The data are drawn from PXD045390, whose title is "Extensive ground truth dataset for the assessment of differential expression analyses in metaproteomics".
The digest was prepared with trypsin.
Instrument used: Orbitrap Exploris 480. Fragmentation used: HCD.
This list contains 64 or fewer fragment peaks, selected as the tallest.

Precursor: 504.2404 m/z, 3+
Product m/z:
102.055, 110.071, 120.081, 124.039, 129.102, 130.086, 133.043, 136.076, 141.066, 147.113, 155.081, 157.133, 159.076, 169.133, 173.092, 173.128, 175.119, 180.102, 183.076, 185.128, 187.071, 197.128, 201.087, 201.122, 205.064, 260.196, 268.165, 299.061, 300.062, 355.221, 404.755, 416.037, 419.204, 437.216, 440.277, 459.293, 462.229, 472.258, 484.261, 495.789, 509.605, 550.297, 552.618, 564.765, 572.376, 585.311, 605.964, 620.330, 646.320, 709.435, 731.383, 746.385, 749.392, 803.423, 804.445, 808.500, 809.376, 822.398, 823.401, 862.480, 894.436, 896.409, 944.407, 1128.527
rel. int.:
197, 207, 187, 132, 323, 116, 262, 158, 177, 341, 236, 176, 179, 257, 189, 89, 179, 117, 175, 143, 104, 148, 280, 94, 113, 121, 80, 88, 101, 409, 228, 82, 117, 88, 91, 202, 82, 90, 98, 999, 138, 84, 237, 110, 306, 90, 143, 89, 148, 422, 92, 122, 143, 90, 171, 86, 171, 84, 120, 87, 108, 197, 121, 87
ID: GEPVALDDETTAHR 90%
Chemical formula: C62H99N19O25
Calculated mass: 1509.7059 Da
Precursor error: -4.3 ppm
Share of listed intensity explained: 12%
Cleavages seen: 6 of 13
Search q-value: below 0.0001
Assigned peaks: 110.071 imm H; 102.055 imm E; 159.076 a2; 175.119 y1; 944.407 y8; 564.765 y10²⁺; 187.071 b2; 484.261 y4; 585.311 y5
Likely interfering peptide: EAVHLAQLK, charge 2, m/z 504.80; its peaks: 147.113 y1; 201.087 b2; 260.196 y2; 437.216 b4; 459.293 y4; 550.297 b5; 572.376 y5; 709.435 y6; 749.392 b7; 808.500 y7; 862.480 b8